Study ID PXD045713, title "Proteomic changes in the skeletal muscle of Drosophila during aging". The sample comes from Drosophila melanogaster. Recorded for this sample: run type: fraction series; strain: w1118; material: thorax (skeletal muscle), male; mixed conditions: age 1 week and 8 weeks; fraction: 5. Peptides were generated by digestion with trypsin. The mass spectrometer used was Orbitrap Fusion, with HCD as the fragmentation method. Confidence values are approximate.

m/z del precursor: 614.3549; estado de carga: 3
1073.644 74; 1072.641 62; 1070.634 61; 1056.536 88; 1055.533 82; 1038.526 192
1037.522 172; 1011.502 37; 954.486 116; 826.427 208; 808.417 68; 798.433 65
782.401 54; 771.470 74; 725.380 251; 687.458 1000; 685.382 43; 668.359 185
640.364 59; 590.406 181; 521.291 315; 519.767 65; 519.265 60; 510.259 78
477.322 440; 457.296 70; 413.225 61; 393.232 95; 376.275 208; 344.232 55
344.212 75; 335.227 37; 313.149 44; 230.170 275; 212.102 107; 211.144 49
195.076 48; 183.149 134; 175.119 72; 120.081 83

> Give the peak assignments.
376.28 y1
477.32 y2
590.41 y3
687.46 y4
344.23 y4^2+
393.23 b1
521.29 b2
668.36 b3
725.38 b4
826.43 b5
954.49 b6
1055.53 b7
335.23 y4-H2O^2+
808.42 b5-H2O
1037.52 b7-H2O
640.36 a3
798.43 a5
183.15 internal PL-CO
211.14 internal PL
120.08 immonium F
230.17 cleaved tag
1038.53 b7-H2O 13C
1056.54 b7 13C

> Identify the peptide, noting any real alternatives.
(tmt)-YQFGTQTVPLTK(tmt)
Probability correct: 99%
Not ruled out: n/a

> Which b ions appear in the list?
b1, b2, b3, b4, b5, b6 and b7.

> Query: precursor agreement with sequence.
Error in ppm: -3.9 (calculated m/z 614.3573).